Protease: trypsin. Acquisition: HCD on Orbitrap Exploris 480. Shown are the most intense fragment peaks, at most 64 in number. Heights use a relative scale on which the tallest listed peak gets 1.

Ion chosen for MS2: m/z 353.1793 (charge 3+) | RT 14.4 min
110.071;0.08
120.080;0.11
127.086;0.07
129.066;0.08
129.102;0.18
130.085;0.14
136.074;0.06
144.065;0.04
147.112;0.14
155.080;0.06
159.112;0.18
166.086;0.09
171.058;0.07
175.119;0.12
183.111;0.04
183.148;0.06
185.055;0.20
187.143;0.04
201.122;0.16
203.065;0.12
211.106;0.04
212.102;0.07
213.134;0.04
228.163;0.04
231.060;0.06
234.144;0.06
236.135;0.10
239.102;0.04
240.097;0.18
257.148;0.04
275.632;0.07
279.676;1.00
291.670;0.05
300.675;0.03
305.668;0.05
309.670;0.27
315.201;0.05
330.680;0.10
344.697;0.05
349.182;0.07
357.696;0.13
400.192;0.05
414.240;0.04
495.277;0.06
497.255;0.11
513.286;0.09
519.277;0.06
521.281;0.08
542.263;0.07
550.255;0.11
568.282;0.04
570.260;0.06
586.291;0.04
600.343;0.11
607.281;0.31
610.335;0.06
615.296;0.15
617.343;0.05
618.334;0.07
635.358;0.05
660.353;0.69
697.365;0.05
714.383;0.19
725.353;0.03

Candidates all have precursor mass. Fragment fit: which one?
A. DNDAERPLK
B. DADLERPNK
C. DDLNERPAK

The answer is DDLNERPAK, option C.

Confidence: 99%
What each peak is: 147.112 -> y1 +K | 315.201 -> y3 +PA | 600.343 -> y5 +ER | 300.675 -> y5++ | 714.383 -> y6 +N | 357.696 -> y6++ | 414.240 -> y7++ +L | 231.060 -> b2 +DD | 129.102 -> y1-H2O | 130.085 -> y1-NH3 | 201.122 -> y2-NH3 | 291.670 -> y5-H2O++ | 697.365 -> y6-NH3 | 349.182 -> y6-NH3++ | 203.065 -> a2